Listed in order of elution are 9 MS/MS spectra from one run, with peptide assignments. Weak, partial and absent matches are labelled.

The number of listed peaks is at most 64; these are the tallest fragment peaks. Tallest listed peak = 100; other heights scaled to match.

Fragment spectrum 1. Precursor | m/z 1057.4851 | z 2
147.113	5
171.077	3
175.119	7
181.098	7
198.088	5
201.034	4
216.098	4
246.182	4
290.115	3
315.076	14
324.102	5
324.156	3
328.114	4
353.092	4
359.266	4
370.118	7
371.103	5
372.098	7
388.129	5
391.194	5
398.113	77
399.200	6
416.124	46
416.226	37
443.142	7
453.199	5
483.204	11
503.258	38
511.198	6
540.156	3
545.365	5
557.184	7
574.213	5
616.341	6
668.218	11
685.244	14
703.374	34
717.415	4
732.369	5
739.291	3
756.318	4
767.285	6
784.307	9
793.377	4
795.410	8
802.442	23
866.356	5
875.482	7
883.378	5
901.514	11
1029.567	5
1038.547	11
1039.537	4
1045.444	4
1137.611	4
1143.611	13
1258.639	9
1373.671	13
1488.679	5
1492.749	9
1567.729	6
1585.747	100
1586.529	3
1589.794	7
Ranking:
* C(+39.99)GNTIPDDDNQVVSLSPGSR, moderate, 75%
Assignments: 175.119 y1 +R, 416.226 y4 +PGS, 503.258 y5 +S, 616.341 y6 +L, 703.374 y7 +S, 802.442 y8 +V, 901.514 y9 +V, 1029.567 y10 +Q, 1143.611 y11 +N, 1258.639 y12 +D, 1373.671 y13 +D, 1585.747 y15 +PD, 793.377 y15^2, 201.034 b2 +C(+39.99)G, 315.076 b3 +N, 416.124 b4 +T, 399.200 y4-NH3, 1567.729 y15-H2O, 398.113 b4-H2O, 511.198 b5-H2O, 388.129 a4, 198.088 internal NT-H2O, 216.098 internal NT, 328.114 internal PDD, 443.142 internal PDDD, 557.184 internal PDDDN, 685.244 internal PDDDNQ

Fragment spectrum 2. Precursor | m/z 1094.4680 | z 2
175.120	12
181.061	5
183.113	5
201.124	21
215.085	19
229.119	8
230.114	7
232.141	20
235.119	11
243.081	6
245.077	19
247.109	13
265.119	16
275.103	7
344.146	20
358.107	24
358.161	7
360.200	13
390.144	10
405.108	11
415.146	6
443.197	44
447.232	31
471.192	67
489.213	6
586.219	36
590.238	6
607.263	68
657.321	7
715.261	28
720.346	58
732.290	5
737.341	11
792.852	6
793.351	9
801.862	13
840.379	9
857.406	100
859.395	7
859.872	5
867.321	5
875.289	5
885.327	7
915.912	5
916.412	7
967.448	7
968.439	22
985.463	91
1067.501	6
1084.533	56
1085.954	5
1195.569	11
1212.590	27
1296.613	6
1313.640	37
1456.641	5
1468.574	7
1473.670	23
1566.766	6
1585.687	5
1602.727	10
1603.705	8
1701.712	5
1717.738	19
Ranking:
* C(+39.99)VDIDEC(+57.02)TQVQHLC(+57.02)SQGR, moderate, 75%
Assignments: 175.120 y1 +R, 232.141 y2 +G, 360.200 y3 +Q, 447.232 y4 +S, 607.263 y5 +C(+57.02), 720.346 y6 +L, 857.406 y7 +H, 985.463 y8 +Q, 1084.533 y9 +V, 1212.590 y10 +Q, 1313.640 y11 +T, 657.321 y11^2, 1473.670 y12 +C(+57.02), 737.341 y12^2, 1602.727 y13 +E, 801.862 y13^2, 1717.738 y14 +D, 915.912 y15^2 +I, 243.081 b2 +C(+39.99)V, 358.107 b3 +D, 471.192 b4 +I, 586.219 b5 +D, 715.261 b6 +E, 875.289 b7 +C(+57.02), 1468.574 b12, 590.238 y5-NH3, 840.379 y7-NH3, 967.448 y8-H2O, 968.439 y8-NH3, 1067.501 y9-NH3, 1195.569 y10-NH3, 1296.613 y11-NH3, 1456.641 y12-NH3, 1585.687 y13-NH3, 792.852 y13-H2O^2, 793.351 y13-NH3^2, 215.085 a2, 443.197 a4, 1085.954 parent-NH3^2, 201.124 internal DI-CO, 229.119 internal DI, 230.114 internal TQ, 245.077 internal DE, 344.146 internal DID, 358.161 internal IDE, 390.144 internal C(+57.02)TQ, 405.108 internal DEC(+57.02), 489.213 internal C(+57.02)TQV, 916.412 y15^2 13C

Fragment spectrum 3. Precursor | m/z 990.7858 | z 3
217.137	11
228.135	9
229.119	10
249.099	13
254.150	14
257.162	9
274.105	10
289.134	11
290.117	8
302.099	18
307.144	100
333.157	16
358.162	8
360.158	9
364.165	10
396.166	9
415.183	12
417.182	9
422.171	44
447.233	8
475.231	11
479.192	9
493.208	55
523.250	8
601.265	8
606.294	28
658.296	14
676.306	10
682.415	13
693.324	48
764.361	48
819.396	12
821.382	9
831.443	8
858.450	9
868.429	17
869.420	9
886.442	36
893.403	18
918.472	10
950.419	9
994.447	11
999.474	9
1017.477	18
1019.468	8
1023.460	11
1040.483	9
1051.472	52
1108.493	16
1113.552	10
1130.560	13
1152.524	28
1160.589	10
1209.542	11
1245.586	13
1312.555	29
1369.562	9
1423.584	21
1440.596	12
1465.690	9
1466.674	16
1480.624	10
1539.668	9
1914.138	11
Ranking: no reliable match

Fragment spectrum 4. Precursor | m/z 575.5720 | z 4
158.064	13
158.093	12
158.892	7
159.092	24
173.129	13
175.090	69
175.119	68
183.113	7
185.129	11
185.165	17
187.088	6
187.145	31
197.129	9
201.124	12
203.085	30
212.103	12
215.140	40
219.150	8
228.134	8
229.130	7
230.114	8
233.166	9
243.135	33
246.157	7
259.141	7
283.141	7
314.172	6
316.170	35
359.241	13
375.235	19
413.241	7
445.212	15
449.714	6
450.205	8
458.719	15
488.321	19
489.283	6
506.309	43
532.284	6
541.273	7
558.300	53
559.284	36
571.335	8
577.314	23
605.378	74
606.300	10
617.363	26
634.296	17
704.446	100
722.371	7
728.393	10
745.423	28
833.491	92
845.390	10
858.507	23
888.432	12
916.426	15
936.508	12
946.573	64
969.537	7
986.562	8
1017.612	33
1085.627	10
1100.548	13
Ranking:
* FRDNTPNAIAIVQLQELSLR picked at isotope +1, very high, 99%
Taxon: Homo sapiens
Assignments: 175.119 y1 +R, 375.235 y3 +SL, 488.321 y4 +L, 617.363 y5 +E, 745.423 y6 +Q, 858.507 y7 +L, 986.562 y8 +Q, 1085.627 y9 +V, 634.296 b5, 845.390 b7 +PN, 916.426 b8 +A, 458.719 b8^2, 1100.548 b10 +IA, 158.093 y1-NH3, 728.393 y6-NH3, 969.537 y8-NH3, 449.714 b8-H2O^2, 450.205 b8-NH3^2, 606.300 a5, 888.432 a8, 283.141 internal PNA

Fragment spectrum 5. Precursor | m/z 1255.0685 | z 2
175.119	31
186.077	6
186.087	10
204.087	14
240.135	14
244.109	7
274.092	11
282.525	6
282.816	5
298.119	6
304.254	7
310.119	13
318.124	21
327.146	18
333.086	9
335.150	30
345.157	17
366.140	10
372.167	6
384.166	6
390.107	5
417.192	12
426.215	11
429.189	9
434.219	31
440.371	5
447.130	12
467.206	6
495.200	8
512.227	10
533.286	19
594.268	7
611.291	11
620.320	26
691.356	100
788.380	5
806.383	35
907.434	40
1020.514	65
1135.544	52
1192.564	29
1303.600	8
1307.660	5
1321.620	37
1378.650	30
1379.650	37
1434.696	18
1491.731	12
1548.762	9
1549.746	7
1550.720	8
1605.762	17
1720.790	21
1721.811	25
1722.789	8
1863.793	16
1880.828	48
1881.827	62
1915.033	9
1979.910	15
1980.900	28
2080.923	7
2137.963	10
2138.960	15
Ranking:
* GQWGTVC(+57.02)D(+57.02)NLWDLTDASVVC(+57.02)R, low, 60%
Assignments: 175.119 y1 +R, 335.150 y2 +C(+57.02), 434.219 y3 +V, 533.286 y4 +V, 620.320 y5 +S, 691.356 y6 +A, 806.383 y7 +D, 907.434 y8 +T, 1020.514 y9 +L, 1135.544 y10 +D, 1321.620 y11 +W, 1434.696 y12 +L, 1548.762 y13 +N, 1720.790 y14 +D(+57.02), 1880.828 y15 +C(+57.02), 1979.910 y16 +V, 2137.963 y18 +GT, 186.087 b2 +GQ, 372.167 b3 +W, 429.189 b4 +G, 318.124 y2-NH3, 417.192 y3-NH3, 788.380 y7-H2O, 1303.600 y11-H2O, 1863.793 y15-NH3, 512.227 b5-H2O, 611.291 b6-H2O, 244.109 internal WG, 327.146 internal WGT-H2O, 333.086 internal C(+57.02)D(+57.02), 345.157 internal WGT, 447.130 internal C(+57.02)D(+57.02)N, 1881.827 y15 13C, 1980.900 y16 13C, 2138.960 y18 13C

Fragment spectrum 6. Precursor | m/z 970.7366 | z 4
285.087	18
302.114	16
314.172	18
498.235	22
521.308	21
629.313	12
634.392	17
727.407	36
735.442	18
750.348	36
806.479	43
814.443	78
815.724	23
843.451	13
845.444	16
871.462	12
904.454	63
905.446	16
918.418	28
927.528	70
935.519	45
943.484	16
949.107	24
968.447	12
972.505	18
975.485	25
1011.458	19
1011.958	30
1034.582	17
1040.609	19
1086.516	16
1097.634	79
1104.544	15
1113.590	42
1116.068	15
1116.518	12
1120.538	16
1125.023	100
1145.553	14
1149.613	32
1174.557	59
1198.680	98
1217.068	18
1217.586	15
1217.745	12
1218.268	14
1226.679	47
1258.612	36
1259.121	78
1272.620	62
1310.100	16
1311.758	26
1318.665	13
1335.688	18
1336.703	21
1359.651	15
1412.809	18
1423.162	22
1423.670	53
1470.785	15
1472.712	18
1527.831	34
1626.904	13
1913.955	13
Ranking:
* VQWPPRELC(+57.02)SAC(+57.02)HNERLDVPVWDVEATLNFLK picked at isotope +1, high, 90%
Taxon: Homo sapiens
Assignments: 521.308 y4, 634.392 y5 +L, 735.442 y6 +T, 806.479 y7 +A, 935.519 y8 +E, 1034.582 y9 +V, 1149.613 y10 +D, 1335.688 y11 +W, 1125.023 b18^2, 750.348 b18^3, 1174.557 b19^2 +V, 815.724 b20^3 +P, 1272.620 b21^2 +V, 1423.162 b23^2 +WD, 949.107 b23^3, 1472.712 b24^2 +V, 1318.665 y11-NH3, 1116.518 b18-NH3^2, 498.235 internal PVWD, 1336.703 y11 13C, 1423.670 b23^2 13C

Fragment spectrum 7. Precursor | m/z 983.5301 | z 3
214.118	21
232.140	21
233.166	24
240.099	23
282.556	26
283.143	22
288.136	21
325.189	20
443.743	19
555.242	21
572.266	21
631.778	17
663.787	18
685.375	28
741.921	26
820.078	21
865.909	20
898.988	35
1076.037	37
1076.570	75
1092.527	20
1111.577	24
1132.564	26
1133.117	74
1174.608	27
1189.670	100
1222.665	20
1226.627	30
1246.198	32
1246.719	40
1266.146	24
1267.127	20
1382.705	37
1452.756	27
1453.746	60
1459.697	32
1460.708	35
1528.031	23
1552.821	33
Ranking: unassigned

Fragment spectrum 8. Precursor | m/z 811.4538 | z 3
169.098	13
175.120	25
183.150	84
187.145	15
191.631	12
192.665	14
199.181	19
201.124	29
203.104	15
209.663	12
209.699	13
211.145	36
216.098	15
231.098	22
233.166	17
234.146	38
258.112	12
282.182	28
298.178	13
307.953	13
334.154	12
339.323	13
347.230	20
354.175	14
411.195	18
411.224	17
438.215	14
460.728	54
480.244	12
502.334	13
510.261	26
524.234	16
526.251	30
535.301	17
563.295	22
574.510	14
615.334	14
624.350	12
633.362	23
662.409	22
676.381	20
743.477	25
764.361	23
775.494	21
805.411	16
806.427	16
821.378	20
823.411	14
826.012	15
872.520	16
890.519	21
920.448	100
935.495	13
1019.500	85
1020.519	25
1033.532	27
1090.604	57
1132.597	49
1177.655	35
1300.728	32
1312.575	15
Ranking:
* VPTAH(+57.02)LEDVLPLAEDITTILSK, low, 45%
* (+57.02)-VPTAHLEDVLPLAEDITTILSK, very low, 25%
Assignments under the best match: 234.146 y2 +SK, 347.230 y3 +L, 662.409 y6 +TTI, 775.494 y7 +I, 890.519 y8 +D, 1090.604 y10 +AE, 1300.728 y12 +PL, 298.178 b3 +VPT, 563.295 b5 +AH(+57.02), 676.381 b6 +L, 805.411 b7 +E, 920.448 b8 +D, 460.728 b8^2, 510.261 b9^2 +V, 1132.597 b10 +L, 615.334 b11^2 +P, 872.520 y8-H2O, 535.301 a5, 183.150 internal LP-CO, 201.124 internal LS, 203.104 internal TT, 211.145 internal LP, 282.182 internal PLA, 411.224 internal PLAE, 526.251 internal PLAED

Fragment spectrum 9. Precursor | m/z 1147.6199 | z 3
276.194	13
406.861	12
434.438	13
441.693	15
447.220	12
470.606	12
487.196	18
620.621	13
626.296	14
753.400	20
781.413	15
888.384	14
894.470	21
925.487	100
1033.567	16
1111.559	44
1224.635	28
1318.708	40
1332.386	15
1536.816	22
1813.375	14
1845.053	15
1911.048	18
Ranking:
* LPALEQGPGGLWVWGATAVAQLLWPAGLGGPGGSR picked at isotope +1, low, 60%
Assignments: 925.487 y11, 1111.559 y12 +W, 1224.635 y13 +L, 1536.816 y16 +AQL, 1033.567 b11, 1318.708 b13 +WV

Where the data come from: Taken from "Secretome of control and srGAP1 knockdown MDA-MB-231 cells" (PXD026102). The sample comes from Homo sapiens. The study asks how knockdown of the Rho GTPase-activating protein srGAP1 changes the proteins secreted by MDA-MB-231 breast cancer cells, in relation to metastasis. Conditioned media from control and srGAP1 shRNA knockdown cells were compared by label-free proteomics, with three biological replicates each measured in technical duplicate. The sample: strain: MDA-MB-231; material: conditioned medium (secretome); health: breast cancer; time: 48 h conditioning. The peptides result from digestion with trypsin. Instrument for these spectra: Q Exactive HF.